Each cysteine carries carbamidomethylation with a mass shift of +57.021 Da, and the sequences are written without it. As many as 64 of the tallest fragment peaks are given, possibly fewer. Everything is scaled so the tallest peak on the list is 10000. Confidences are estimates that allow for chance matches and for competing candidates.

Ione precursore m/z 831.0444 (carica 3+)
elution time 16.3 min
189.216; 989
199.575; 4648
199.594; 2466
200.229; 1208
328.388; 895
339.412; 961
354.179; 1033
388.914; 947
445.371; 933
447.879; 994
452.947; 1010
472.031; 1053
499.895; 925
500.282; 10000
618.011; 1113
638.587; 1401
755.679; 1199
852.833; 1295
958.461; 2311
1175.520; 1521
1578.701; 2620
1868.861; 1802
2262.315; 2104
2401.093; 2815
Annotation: y4 = 500.282, y8 = 958.461, b10 = 1175.520, PQQ internal = 354.179
Sequences that fit:
1. VKREDEDTSDQTETDQNPQQK, 60%
Observed mass: 2490.111 Da

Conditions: Derived from Schistosoma mansoni. Protein cleavage by trypsin.